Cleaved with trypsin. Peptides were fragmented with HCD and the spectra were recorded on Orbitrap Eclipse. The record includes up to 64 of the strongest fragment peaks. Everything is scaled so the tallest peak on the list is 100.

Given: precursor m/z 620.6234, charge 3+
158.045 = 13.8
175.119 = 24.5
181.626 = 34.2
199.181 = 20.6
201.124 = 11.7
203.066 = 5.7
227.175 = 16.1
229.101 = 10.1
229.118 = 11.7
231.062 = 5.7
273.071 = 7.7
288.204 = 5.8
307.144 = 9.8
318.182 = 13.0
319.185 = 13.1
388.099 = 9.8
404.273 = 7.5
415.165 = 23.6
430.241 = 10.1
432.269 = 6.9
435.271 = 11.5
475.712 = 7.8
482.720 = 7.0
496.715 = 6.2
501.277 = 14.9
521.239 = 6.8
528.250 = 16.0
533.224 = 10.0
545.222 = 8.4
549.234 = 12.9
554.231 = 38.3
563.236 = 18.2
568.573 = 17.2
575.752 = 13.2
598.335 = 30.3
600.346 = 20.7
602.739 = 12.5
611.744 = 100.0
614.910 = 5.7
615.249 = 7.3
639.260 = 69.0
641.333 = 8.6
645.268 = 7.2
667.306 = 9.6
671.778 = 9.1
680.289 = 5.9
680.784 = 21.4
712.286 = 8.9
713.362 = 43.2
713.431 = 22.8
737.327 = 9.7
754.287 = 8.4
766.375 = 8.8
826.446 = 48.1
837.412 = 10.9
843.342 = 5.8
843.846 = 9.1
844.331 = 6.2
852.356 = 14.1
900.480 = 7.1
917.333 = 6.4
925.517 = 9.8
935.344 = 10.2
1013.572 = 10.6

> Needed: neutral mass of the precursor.
The calculation (m/z − 1.00728) × 3 returns 1858.848 Da.

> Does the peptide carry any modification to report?
Yes, it carries carbamidomethylation on C7.

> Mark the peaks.
175.119 (y1), 288.204 (y2), 435.271 (y3), 598.335 (y4), 713.362 (y5), 826.446 (y6), 925.517 (y7), 545.222 (b5), 935.344 (b8), 917.333 (b8-H2O)

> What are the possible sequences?
ADEQTTC[+57.0215]EVLDYFLR
Reliability: 99%
Other candidates: nothing close

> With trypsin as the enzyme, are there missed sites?
None present.

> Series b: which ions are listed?
b5 and b8.

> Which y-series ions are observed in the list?
y1, y2, y3, y4, y5, y6 and y7.